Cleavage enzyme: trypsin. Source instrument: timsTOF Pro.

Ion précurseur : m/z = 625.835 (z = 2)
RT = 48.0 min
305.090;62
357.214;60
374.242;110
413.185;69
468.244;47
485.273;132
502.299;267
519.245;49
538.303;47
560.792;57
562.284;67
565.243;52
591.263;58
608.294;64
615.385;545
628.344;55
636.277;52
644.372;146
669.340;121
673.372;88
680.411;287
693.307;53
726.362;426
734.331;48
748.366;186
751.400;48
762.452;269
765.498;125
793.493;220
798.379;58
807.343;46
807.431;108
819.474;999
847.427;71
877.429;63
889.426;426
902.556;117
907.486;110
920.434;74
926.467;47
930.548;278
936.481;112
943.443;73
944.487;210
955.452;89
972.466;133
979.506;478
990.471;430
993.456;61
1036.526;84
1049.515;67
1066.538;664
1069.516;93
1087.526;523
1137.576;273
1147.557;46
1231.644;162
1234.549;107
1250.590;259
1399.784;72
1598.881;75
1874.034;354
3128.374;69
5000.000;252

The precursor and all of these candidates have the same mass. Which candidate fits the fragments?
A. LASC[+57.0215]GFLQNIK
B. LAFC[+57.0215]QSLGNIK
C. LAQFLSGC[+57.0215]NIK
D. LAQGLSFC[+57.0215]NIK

A, that is, LASC[+57.0215]GFLQNIK. b and y ions matched: 10 for A, 4 for B, 4 for C and 4 for D.

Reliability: 0.99
Peak identities:
- int. SC[+57.0215]G, 305.09
- y3-NH3, 357.21
- y3, 374.24
- y4-NH3, 485.27
- y4, 502.30
- y5, 615.39
- b6, 636.28
- y6, 762.45
- y7, 819.47
- b8, 877.43
- y8, 979.51
- y9-NH3, 1049.52
- y9, 1066.54
- b10-NH3, 1087.53
- y10, 1137.58
Probable co-eluting peptide: YPTYGMSLYR [z=2] - y4 538.30, y5 669.34, y6 726.36, y7 889.43, y8 990.47